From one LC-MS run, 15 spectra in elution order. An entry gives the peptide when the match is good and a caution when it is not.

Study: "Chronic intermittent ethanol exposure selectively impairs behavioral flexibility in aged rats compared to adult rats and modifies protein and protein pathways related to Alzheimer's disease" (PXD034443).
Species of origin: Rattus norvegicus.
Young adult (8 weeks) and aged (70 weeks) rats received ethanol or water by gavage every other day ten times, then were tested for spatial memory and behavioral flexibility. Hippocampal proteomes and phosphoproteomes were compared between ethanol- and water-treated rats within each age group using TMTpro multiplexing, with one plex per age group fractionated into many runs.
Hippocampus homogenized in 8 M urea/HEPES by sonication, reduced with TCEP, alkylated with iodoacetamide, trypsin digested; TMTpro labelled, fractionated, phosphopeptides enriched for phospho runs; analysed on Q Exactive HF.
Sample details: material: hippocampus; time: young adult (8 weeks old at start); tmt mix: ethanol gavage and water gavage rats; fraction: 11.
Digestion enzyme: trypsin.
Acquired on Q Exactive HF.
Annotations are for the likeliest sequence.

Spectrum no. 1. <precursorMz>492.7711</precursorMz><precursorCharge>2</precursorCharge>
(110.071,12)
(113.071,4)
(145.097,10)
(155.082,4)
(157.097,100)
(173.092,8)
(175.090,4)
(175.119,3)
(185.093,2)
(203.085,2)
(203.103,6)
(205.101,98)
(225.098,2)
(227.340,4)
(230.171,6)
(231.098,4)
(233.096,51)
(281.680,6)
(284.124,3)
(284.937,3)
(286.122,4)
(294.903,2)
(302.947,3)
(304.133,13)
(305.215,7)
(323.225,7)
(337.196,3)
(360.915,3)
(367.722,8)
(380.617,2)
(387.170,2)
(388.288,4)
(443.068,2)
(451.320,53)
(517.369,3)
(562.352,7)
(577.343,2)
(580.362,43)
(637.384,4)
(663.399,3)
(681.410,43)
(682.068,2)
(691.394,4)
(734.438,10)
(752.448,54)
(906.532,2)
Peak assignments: no ion series assigned
Best match: unassigned

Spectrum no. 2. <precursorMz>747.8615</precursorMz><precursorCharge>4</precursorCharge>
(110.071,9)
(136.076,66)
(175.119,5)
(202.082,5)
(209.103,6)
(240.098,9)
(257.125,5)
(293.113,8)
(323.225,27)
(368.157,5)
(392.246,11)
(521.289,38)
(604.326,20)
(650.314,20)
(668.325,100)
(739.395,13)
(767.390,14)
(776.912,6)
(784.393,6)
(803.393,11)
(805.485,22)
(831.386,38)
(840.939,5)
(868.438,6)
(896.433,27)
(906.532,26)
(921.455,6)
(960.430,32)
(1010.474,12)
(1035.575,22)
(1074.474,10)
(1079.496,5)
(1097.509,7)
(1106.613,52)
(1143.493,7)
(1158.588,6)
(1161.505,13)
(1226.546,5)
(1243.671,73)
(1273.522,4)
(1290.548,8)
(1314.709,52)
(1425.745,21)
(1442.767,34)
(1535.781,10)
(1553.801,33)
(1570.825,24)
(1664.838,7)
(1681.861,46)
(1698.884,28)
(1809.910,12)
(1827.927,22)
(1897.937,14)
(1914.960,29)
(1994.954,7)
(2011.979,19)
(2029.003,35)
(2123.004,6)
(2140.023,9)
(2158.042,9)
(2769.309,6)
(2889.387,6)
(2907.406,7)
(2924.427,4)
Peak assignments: no ion series assigned
Best match: unknown

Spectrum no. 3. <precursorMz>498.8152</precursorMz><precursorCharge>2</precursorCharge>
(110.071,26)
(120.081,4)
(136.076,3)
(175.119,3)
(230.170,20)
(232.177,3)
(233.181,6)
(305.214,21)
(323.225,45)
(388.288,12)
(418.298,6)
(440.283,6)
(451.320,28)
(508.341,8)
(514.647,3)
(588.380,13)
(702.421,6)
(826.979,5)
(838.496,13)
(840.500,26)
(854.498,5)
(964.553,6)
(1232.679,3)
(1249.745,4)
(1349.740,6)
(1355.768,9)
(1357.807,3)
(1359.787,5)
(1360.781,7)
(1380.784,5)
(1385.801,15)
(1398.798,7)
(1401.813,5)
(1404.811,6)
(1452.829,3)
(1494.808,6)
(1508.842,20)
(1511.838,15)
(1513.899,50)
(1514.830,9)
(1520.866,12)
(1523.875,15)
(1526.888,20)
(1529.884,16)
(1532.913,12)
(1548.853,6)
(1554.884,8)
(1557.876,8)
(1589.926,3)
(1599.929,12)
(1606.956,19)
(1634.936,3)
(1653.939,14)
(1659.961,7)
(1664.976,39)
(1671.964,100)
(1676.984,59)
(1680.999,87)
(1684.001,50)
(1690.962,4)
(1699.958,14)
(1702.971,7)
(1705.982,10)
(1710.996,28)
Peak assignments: no ion series assigned
Best match: no peptide assigned

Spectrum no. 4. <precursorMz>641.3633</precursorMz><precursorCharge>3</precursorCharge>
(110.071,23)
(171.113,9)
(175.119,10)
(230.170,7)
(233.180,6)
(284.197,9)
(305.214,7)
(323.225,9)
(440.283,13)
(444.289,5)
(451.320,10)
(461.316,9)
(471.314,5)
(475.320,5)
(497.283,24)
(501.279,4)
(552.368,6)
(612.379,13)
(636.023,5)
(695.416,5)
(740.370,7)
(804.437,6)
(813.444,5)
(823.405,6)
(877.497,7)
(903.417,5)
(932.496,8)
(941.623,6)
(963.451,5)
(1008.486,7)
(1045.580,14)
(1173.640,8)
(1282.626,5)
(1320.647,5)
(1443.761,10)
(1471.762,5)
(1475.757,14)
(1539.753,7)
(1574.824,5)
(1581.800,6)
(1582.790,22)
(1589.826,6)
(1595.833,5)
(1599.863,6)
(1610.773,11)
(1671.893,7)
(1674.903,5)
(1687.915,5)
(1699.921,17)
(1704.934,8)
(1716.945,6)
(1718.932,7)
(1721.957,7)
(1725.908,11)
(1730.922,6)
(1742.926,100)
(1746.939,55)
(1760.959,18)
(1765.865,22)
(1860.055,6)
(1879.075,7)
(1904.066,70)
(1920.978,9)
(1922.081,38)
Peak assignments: {"y1 +R": 175.119, "y7": 804.437, "y8 +Q": 932.496, "y9 +L": 1045.580, "y10 +Q": 1173.640, "b2 +(tmtpro)-GL": 475.320, "b3 +H": 612.379, "b5 +HQ": 877.497, "b13-NH3": 1730.922, "prec": 1922.081, "imm(H)": 110.071, "intact tag": 305.214}
Best match: (tmtpro)-GLHHQLQSAFPQVR (0.80); none of these (0.20)

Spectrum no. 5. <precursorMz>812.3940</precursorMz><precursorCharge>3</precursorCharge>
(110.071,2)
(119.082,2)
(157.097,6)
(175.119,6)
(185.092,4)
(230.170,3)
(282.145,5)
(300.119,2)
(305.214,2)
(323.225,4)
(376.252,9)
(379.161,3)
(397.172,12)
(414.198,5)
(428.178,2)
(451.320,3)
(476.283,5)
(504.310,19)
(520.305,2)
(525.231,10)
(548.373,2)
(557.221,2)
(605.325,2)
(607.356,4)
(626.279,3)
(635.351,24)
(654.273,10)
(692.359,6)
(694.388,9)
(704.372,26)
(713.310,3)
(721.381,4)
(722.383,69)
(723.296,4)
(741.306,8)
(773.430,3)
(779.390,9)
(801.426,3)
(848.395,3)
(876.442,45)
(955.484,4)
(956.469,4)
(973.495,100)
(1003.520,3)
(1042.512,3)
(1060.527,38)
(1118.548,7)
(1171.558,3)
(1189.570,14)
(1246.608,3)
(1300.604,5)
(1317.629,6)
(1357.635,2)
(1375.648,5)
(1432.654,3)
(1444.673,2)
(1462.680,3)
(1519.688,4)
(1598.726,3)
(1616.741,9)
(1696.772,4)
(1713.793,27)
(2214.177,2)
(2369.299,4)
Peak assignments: {"y1 +R": 175.119, "y4 +TSI": 476.283, "y5 +E": 605.325, "y6 +S": 692.359, "y7 +S": 779.390, "y8 +P": 876.442, "y9 +P": 973.495, "y10 +S": 1060.527, "y11 +E": 1189.570, "y12 +Q": 1317.629, "y13 +D": 1432.654, "y14 +S": 1519.688, "y15 +P": 1616.741, "y16 +P": 1713.793, "b1 +(tmtpro)-A": 376.252, "b2 +Q": 504.310, "b3 +M": 635.351, "b4 +S": 722.383, "b7 +PPS": 1003.520, "b8 +D": 1118.548, "b9 +Q": 1246.608, "b10 +E": 1375.648, "b11 +S": 1462.680, "y9-H2O": 955.484, "y9-NH3": 956.469, "y10-H2O": 1042.512, "y11-H2O": 1171.558, "y12-NH3": 1300.604, "y15-H2O": 1598.726, "y16-NH3": 1696.772, "y16-H2O^2": 848.395, "b4-H2O": 704.372, "b5-H2O": 801.426, "b10-H2O": 1357.635, "b11-H2O": 1444.673, "a3": 607.356, "a4": 694.388, "internal SP-CO": 157.097, "internal SP": 185.092, "internal SPP": 282.145, "internal PSD": 300.119, "internal PPSD": 397.172, "internal PSDQ": 428.178, "internal PPSDQ": 525.231, "internal PSDQE": 557.221, "internal PPSDQE": 654.273, "intact tag": 305.214}
Best match: (tmtpro)-AQMSPPSDQESPPSSETSIR (0.99)

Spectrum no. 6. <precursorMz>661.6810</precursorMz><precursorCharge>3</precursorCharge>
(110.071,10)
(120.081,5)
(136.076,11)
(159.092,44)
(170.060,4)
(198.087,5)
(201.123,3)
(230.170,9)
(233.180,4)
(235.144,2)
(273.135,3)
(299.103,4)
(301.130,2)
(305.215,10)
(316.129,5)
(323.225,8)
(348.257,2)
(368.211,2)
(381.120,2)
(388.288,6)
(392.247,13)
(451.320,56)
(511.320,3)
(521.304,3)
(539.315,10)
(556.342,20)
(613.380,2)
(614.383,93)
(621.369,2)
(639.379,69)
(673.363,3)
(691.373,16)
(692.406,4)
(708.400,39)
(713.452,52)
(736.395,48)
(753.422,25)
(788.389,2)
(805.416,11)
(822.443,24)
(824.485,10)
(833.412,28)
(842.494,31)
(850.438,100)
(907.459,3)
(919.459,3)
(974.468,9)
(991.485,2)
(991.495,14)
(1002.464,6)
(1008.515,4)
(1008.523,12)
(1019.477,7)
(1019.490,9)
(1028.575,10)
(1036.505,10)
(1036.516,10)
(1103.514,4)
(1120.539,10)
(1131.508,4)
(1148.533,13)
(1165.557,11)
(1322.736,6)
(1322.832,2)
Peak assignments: no ion series assigned
Best match: unidentified

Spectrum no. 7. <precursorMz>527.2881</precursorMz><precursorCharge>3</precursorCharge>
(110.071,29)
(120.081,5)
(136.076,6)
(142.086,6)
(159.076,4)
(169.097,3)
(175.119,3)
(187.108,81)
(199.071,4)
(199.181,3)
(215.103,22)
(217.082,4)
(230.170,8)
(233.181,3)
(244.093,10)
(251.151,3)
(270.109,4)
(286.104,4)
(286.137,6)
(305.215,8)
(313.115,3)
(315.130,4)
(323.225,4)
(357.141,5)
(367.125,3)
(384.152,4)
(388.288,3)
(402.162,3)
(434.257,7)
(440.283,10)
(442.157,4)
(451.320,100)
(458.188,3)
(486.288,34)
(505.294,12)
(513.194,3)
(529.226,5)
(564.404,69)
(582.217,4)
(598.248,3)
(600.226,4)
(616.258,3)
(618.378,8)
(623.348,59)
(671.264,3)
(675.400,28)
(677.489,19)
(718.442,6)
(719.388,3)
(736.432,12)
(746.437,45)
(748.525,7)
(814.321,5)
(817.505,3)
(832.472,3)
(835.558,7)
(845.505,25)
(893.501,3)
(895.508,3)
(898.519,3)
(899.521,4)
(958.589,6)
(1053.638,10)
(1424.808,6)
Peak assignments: no ion series assigned
Best match: no confident match

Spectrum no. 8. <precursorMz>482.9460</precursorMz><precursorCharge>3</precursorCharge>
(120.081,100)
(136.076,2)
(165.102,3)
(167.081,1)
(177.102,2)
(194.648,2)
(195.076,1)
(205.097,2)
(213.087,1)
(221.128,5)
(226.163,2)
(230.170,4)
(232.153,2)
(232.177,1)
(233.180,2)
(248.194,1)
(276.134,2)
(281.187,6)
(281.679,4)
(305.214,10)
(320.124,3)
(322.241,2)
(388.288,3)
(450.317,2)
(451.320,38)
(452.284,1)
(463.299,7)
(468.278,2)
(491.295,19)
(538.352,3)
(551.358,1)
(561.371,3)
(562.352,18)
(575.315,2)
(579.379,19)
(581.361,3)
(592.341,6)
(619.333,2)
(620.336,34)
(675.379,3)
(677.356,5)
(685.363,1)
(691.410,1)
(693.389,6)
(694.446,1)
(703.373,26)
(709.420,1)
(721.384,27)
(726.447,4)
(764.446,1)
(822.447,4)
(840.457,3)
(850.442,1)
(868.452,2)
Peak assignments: no ion series assigned
Best match: none found

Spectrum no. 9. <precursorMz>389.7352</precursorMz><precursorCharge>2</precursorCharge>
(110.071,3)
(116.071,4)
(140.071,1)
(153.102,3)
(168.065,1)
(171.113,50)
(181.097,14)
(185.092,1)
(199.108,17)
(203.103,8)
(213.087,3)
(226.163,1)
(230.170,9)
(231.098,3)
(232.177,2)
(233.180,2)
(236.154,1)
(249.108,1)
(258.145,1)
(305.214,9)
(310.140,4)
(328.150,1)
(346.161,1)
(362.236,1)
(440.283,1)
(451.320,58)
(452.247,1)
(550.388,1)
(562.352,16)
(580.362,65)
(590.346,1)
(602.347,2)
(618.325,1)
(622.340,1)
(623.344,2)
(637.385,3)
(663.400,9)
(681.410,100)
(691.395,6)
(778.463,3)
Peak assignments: no ion series assigned
Best match: unidentified

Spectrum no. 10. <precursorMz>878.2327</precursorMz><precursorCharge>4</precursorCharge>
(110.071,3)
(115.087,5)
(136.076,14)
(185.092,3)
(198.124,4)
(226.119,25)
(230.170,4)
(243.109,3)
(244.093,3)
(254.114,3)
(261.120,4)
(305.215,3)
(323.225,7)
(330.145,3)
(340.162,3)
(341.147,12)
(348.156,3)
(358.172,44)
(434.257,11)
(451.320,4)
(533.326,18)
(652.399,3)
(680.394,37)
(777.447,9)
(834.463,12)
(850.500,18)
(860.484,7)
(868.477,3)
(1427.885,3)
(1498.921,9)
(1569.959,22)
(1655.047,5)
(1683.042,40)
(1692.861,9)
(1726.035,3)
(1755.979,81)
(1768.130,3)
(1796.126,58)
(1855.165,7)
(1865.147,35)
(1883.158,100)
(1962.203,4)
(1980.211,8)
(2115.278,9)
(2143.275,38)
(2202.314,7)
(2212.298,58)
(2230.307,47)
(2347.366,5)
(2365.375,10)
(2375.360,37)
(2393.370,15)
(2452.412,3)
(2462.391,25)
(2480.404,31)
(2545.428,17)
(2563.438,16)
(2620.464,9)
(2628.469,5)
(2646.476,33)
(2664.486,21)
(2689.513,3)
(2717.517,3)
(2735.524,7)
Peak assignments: no ion series assigned
Best match: unassigned

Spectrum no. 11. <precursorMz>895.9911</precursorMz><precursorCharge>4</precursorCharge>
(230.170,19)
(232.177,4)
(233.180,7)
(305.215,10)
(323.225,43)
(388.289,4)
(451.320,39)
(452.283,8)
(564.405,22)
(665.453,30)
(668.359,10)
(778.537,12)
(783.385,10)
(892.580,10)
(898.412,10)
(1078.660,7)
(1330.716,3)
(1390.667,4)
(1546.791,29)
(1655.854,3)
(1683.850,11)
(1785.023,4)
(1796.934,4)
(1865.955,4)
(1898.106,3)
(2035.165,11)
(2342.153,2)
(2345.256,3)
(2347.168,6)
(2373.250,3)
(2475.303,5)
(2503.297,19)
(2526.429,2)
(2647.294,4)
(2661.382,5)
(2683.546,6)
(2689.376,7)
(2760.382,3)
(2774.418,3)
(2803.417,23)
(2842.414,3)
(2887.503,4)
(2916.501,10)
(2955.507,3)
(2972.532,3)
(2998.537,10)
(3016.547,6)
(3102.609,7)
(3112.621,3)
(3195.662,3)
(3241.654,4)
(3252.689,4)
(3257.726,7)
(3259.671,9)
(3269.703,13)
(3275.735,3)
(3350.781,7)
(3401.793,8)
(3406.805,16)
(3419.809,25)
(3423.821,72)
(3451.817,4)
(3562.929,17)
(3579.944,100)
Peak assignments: no ion series assigned
Best match: unidentified

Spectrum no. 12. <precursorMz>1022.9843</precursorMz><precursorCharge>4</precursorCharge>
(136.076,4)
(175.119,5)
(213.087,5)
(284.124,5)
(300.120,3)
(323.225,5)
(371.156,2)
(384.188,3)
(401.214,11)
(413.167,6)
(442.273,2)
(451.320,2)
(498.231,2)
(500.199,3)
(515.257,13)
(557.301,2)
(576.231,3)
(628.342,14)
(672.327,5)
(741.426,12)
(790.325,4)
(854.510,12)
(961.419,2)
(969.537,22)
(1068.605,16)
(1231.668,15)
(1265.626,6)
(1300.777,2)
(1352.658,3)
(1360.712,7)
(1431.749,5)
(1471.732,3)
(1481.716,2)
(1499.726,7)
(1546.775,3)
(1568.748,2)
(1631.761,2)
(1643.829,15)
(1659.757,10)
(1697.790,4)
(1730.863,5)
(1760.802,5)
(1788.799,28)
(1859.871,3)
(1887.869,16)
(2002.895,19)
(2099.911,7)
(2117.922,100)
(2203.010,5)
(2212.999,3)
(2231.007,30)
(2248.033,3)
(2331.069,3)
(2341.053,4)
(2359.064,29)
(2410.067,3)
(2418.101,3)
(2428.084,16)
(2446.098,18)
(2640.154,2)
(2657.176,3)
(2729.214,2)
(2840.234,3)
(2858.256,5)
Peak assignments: no ion series assigned
Best match: no reliable match

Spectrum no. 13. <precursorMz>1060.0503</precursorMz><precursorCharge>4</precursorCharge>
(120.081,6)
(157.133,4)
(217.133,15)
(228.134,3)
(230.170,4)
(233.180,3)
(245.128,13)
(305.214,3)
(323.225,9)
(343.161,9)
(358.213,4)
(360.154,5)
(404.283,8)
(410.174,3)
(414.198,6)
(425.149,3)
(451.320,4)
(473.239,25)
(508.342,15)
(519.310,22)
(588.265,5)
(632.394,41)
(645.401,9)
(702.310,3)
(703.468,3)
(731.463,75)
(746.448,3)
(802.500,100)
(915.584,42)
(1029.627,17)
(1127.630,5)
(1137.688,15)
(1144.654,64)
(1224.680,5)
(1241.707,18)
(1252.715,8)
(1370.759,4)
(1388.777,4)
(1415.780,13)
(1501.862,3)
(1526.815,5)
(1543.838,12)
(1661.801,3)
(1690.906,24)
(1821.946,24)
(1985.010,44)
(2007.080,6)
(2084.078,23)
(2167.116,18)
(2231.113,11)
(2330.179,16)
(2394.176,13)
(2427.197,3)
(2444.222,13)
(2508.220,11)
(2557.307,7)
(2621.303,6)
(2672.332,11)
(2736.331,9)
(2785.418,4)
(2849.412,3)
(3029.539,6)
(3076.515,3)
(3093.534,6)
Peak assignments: no ion series assigned
Best match: unassigned

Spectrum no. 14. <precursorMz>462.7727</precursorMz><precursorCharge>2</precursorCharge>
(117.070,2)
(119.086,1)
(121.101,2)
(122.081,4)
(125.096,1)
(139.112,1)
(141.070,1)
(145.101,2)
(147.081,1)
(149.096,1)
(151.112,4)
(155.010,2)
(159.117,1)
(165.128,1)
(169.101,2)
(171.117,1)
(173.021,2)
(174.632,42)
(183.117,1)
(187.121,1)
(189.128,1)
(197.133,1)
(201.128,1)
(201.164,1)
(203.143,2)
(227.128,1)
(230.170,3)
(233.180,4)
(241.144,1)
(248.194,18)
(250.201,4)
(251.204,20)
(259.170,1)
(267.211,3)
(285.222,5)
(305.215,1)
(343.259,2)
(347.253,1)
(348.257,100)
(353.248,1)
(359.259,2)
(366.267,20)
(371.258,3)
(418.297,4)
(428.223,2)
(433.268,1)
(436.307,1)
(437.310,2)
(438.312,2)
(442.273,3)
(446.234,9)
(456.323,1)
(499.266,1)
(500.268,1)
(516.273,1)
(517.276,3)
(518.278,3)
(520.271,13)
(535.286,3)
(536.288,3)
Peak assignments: no ion series assigned
Best match: unidentified

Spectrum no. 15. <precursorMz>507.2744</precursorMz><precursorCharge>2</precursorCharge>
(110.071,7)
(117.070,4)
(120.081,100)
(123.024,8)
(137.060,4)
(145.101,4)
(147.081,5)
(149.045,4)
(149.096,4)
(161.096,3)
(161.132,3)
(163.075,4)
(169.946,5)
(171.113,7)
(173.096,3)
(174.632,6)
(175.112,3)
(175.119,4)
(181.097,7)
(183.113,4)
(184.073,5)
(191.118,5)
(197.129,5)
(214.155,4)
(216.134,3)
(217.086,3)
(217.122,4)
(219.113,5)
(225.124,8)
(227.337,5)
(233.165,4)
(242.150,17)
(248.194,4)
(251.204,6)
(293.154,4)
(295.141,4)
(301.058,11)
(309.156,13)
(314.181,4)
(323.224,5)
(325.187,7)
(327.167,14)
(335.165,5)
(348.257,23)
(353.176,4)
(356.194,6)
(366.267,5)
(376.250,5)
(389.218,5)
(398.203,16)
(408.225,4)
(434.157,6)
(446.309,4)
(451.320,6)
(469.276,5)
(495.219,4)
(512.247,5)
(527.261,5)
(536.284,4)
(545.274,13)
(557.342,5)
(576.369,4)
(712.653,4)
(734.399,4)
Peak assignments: no ion series assigned
Best match: no peptide assigned